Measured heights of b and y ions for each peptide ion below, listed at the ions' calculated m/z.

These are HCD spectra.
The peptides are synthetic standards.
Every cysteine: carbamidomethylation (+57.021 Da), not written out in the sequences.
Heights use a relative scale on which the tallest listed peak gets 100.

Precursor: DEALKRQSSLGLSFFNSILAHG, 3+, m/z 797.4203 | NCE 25
213.098 50 "y2"
649.857 100 "b12 2+"
693.373 100 "b13 2+"
766.907 50 "b14 2+"
858.447 50 "y8"
1089.581 50 "b20 2+"
1092.547 50 "y10"

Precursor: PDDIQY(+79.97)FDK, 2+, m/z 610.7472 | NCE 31
147.113 27 "y1"
213.087 36 "b2"
262.140 22 "y2"
328.114 100 "b3"
409.208 26 "y3"
441.198 16 "b4"
569.257 15 "b5"
652.238 51 "y4"
780.296 38 "y5"
812.286 15 "b6"
893.380 36 "y6"
959.355 4 "b7"
1008.407 60 "y7"
1074.382 9 "b8"
1123.434 86 "y8"

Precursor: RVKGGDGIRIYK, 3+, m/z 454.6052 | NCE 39
147.113 30 "y1"
221.150 7 "b4 2+"
249.661 6 "b5 2+"
256.177 12 "b2"
307.174 9 "b6 2+"
310.176 14 "y2"
335.685 3 "b7 2+"
375.237 12 "y6 2+"
384.272 13 "b3"
392.227 3 "b8 2+"
423.260 4 "y3"
441.293 5 "b4"
470.278 100 "b9 2+"
489.772 2 "y9 2+"
498.315 15 "b5"
526.820 16 "b10 2+"
553.819 2 "y10 2+"
579.361 13 "y4"
603.354 9 "y11 2+"
608.352 14 "b11 2+"
613.342 36 "b6"
670.363 12 "b7"
692.445 4 "y5"
749.467 21 "y6"
783.447 10 "b8"
864.494 4 "y7"
921.515 2 "y8"
978.537 9 "y9"

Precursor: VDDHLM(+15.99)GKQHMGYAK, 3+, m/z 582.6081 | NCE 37
147.113 100 "y1"
215.103 25 "b2"
218.150 51 "y2"
381.213 15 "y3"
438.235 54 "y4"
467.188 59 "b4"
510.258 12 "y9 2+"
569.275 50 "y5"
580.273 50 "b5"
583.776 14 "y10 2+"
706.334 63 "y6"
708.847 12 "y12 2+"
834.393 11 "y7"
1019.509 11 "y9"

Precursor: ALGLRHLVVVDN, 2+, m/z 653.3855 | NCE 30
133.061 14 "y1"
185.128 7 "b2"
242.150 4 "b3"
248.088 29 "y2"
324.701 3 "b6 2+"
347.156 12 "y3"
381.243 34 "b7 2+"
430.777 100 "b8 2+"
446.225 4 "y4"
480.311 80 "b9 2+"
511.335 4 "b5"
529.845 16 "b10 2+"
587.359 32 "b11 2+"
648.394 9 "b6"
761.478 15 "b7"
860.547 42 "b8"
959.615 31 "b9"
1058.683 11 "b10"
1121.643 4 "y10"
1173.710 4 "b11"

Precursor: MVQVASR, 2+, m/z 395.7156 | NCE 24
175.119 2 "y1"
231.116 21 "b2"
262.151 5 "y2"
280.661 5 "y5 2+"
330.195 4 "y6 2+"
333.188 18 "y3"
359.175 9 "b3"
432.257 34 "y4"
560.315 100 "y5"
659.383 17 "y6"

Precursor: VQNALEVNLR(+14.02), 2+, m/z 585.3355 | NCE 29
189.135 4 "y1"
228.134 37 "b2"
302.219 1 "y2"
342.177 12 "b3"
413.214 9 "b4"
416.262 7 "y3"
515.330 19 "y4"
526.298 1 "b5"
535.801 3 "y9 2+"
644.373 37 "y5"
757.457 44 "y6"
828.494 27 "y7"
942.537 100 "y8"